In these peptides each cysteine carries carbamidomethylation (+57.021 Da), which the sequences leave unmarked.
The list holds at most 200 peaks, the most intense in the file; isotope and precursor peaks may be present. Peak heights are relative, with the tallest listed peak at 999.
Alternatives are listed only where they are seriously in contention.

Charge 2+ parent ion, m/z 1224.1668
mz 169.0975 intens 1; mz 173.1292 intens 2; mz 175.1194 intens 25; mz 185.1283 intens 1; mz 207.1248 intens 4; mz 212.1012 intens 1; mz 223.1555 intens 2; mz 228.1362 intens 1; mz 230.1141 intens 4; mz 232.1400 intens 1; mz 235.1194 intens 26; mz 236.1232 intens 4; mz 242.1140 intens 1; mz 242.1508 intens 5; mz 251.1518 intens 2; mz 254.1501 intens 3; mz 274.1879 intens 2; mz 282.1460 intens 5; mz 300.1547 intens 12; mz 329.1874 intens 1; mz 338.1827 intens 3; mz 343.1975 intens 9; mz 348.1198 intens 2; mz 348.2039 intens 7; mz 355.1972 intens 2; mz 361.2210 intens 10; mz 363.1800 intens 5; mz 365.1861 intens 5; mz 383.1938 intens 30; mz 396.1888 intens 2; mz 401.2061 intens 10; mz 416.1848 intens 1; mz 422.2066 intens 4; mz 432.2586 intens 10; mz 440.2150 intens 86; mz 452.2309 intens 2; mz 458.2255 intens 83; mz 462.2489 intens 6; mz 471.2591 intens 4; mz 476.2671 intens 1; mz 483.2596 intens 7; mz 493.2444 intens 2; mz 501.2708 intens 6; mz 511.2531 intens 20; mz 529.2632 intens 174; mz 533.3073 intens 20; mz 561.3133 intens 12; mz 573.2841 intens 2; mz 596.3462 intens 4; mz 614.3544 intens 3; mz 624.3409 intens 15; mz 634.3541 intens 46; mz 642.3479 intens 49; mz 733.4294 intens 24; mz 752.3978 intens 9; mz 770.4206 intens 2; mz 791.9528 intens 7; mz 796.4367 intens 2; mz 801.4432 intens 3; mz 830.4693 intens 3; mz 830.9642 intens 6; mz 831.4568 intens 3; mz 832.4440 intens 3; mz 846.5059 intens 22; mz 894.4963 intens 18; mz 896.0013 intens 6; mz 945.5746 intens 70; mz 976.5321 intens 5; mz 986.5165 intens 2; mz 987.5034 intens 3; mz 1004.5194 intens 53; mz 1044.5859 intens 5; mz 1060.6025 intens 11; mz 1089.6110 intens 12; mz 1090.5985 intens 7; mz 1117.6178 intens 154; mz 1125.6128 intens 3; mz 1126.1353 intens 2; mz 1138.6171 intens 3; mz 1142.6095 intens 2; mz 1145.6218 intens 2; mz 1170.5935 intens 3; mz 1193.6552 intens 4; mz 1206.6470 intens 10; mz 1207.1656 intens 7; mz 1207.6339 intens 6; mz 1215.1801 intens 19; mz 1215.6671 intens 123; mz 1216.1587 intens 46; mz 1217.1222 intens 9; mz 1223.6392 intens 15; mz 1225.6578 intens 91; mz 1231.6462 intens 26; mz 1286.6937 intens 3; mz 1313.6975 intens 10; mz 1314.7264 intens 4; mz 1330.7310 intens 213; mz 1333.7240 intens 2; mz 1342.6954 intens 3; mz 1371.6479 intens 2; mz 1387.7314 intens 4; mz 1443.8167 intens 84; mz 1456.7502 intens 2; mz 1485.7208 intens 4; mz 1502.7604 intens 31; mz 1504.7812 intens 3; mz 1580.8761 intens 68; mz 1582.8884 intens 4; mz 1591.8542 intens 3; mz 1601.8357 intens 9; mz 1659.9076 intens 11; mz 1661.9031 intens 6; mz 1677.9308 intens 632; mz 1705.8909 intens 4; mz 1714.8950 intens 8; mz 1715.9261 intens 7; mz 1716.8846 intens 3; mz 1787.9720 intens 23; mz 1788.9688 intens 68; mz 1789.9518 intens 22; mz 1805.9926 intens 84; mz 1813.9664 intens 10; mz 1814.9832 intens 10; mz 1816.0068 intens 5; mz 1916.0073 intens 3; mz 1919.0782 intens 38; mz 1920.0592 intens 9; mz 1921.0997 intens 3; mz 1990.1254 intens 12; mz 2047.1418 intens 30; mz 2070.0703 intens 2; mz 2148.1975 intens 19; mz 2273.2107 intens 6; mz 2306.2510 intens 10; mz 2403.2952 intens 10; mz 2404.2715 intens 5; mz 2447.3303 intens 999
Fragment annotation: 2447.3303 [p], 1677.9308 [y16], 529.2632 [b6], 1215.6671 [p-NH3++], 440.2150 [b5-H2O], 1443.8167 [y14], 1805.9926 [y17], 458.2255 [b5], 945.5746 [y9], 1580.8761 [y15], 1788.9688 [y17-NH3], 1004.5194 [b10], 642.3479 [b7], 1216.1587 [p-NH3++ isotope], 634.3541 [y6], 1919.0782 [y18], 1502.7604 [b15], 383.1938 [b4-H2O], 2047.1418 [y20], 1231.6462 [b12], 235.1194 [internal PH], 175.1194 [y1], 733.4294 [y7], 1787.9720 [y17-H2O], 846.5059 [y8], 533.3073 [y5], 511.2531 [b6-H2O], 2148.1975 [y21], 894.4963 [y17-H2O++], 624.3409 [b7-H2O], 561.3133 [internal PHINV], 1990.1254 [y19], 300.1547 [b3], 1659.9076 [y16-H2O], 1060.6025 [y10], 432.2586 [y4], 1313.6975 [b13-NH3], 2306.2510 [y23], 401.2061 [b4], 361.2210 [y3], 752.3978 [b8-H2O], 343.1975 [internal TGAI], 1601.8357 [b16], 348.2039 [internal PHI], 830.9642 [y16-NH3++], 2273.2107 [b23], 501.2708 [a6], 462.2489 [internal PHIN], 282.1460 [b3-H2O], 242.1508 [internal IQ], 363.1800 [internal QPH], 1387.7314 [b14], 230.1141 [internal TGA], 236.1232 [internal PH isotope], 207.1248 [internal PH-CO], 830.4693 [y16-H2O++], 987.5034 [b10-NH3], 614.3544 [a7], 986.5165 [b10-H2O], 251.1518 [internal HI], 223.1555 [internal HI-CO], 274.1879 [y2], 185.1283 [internal AI], 228.1362 [internal IN]
Assignment: [+27.9949]-IGTTGAIQPHINVGDVLVTTASVR (prob. 75%); IGT[+27.9949]TGAIQPHINVGDVLVTTASVR (prob. 15%)
The site of the modification is ambiguous.

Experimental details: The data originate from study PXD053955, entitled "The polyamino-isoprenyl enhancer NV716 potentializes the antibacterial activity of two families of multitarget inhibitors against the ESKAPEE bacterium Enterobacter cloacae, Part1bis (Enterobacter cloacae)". The sample is from Enterobacter cloacae. Digestion protease: trypsin. Acquisition was done on Q Exactive Plus. Fragment m/z values are singly charged equivalents where a charge could be assigned, and as recorded otherwise.